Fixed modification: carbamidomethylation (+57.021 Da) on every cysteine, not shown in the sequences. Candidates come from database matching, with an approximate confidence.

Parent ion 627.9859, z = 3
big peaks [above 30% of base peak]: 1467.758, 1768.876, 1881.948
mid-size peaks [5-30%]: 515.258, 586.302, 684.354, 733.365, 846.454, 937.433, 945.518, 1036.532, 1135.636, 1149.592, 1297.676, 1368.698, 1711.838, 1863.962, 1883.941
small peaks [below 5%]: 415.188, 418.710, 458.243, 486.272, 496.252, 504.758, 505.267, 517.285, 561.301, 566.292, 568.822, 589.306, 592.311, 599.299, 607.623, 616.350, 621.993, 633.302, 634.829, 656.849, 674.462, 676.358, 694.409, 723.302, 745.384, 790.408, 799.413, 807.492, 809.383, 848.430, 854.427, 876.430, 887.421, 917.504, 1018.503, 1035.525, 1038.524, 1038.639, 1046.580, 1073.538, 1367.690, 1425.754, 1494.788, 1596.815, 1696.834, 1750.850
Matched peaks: 458.243 (y(4)); 515.258 (y(5) +G); 586.302 (y(6) +A); 733.365 (y(7) +F); 846.454 (y(8) +L); 945.518 (y(9) +V); 1046.580 (y(10) +T); 592.311 (y(11)^2 +H); 1368.698 (y(13) +GQ); 1467.758 (y(14) +V); 1596.815 (y(15) +E); 1711.838 (y(16) +D); 1768.876 (y(17) +G); 415.188 (b(4)); 937.433 (b(9)); 1149.592 (b(11) +VL); 1367.690 (b(13) +FA); 684.354 (b(13)^2); 854.427 (b(17)^2); 790.408 (y(15)-NH3^2); 1750.850 (y(17)-H2O); 876.430 (y(17)-NH3^2); 1018.503 (b(10)-H2O); 566.292 (b(11)-H2O^2); 621.993 (parent-H2O^3); 1881.948 (parent)
Shortlist:
* LGDEVGQHTVLFAGPGER (very high, 99%)
Error: -1.2 ppm
Intensity explained: 74%
Cleavages seen: 14 of 17
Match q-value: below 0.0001
Measured neutral mass: 1880.936 Da
Order taken from the database: G6-Q7, P15-E17

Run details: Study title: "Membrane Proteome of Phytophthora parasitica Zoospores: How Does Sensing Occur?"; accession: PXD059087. The origin of the sample is Phytophthora nicotianae. Sample conditions: material: zoospore flagella membrane fraction; time: zoospore stage; medium: V8 liquid medium, then 2% water agar for 7 days, zoospores released in water; extract: membrane-enriched (Mem-PER), SDS-PAGE gel band in-gel tryptic digest. Proteins were digested with trypsin. Acquired on timsTOF Pro.